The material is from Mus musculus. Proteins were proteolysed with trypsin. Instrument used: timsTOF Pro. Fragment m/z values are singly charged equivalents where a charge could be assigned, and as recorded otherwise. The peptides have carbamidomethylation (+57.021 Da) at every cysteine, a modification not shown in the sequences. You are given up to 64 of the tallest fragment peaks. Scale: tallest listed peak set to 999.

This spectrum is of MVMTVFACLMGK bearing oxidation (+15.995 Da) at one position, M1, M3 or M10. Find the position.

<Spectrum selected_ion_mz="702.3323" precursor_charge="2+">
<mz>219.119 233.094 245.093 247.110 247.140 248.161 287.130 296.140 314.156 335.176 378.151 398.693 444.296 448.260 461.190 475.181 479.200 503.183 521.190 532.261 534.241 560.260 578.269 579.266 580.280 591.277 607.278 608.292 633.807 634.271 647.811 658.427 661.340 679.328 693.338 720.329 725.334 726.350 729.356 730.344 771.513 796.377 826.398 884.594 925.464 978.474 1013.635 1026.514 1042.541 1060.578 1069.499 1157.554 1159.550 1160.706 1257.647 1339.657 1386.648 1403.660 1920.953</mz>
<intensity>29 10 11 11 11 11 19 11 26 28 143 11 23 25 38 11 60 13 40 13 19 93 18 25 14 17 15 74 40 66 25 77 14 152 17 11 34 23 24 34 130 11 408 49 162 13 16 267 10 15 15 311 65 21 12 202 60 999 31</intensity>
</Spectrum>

The modified site is M1, giving M[Oxidation]VMTVFACLMGK. Looking at b2 at 247.110 and y10 at 1157.554, the match is with M1, not with M3. Agreement with y7 at 826.398, y9 at 1026.514 and y10 at 1157.554 is found for M1 but not for M10.

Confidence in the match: 99%
Assigned peaks: [(219.119, "a2"), (233.094, "internal-MT"), (247.110, "b2"), (314.156, "b3-64"), (335.176, "y3"), (378.151, "b3"), (448.260, "y4"), (461.190, "b4-18"), (479.200, "b4"), (560.260, "b5-18"), (578.269, "b5"), (608.292, "y5"), (661.340, "b6-64"), (679.328, "y6"), (725.334, "b6"), (796.377, "b7"), (826.398, "y7"), (925.464, "y8"), (1026.514, "y9"), (1069.499, "b9"), (1157.554, "y10"), (1403.660, "parent")]